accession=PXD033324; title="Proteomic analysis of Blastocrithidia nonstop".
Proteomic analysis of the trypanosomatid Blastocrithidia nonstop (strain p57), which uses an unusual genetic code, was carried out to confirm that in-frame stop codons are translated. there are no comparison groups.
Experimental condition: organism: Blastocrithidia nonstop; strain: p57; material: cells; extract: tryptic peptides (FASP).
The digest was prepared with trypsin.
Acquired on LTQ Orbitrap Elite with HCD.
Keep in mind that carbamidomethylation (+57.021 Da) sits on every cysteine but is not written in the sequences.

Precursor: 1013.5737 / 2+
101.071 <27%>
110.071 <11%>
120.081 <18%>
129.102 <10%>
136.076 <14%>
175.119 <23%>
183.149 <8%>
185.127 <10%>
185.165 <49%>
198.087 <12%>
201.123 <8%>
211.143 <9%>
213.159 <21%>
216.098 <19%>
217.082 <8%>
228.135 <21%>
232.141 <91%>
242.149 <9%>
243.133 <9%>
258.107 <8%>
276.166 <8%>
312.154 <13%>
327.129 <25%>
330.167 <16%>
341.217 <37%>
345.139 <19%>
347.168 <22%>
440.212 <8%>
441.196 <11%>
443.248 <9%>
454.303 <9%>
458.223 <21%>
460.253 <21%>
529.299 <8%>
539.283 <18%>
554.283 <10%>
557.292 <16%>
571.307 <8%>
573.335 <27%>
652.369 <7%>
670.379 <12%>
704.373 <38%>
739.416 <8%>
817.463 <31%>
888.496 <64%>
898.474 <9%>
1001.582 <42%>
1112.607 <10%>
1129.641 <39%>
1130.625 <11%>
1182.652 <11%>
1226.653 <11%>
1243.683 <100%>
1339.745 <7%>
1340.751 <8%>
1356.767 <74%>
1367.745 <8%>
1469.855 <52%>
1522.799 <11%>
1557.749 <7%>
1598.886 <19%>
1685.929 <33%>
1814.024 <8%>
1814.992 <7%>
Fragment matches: 175.119 = y1; 232.141 = y2; 347.168 = y3; 460.253 = y4; 573.335 = y5; 704.373 = y6; 817.463 = y7; 888.496 = y8; 1001.582 = y9; 1129.641 = y10; 1243.683 = y11; 1356.767 = y12; 1469.855 = y13; 1598.886 = y14; 1685.929 = y15; 213.159 = b2; 341.217 = b3; 557.292 = b5; 670.379 = b6; 1112.607 = y10-NH3; 1226.653 = y11-NH3; 1339.745 = y12-NH3; 539.283 = b5-H2O; 652.369 = b6-H2O; 185.165 = a2; 529.299 = a5; 185.127 = int LA; 198.087 = int QS-H2O; 216.098 = int QS; 217.082 = int SE; 228.135 = int VQ; 242.149 = int QL; 243.133 = int EL; 312.154 = int SEL-H2O; 327.129 = int QSE-H2O; 330.167 = int SEL; 345.139 = int QSE; 443.248 = int SELL; 458.223 = int QSEL; 101.071 = immonium Q; 1340.751 = y12-NH3 isotope
Interpretation: LVQSELLNQLALMLLDGR - 99%
Modifications: none
Molecular formula: C89H156N24O27S
Explained intensity: 83%
Measured neutral mass: 2025.133 Da
Order not shown by the fragments: L1-V2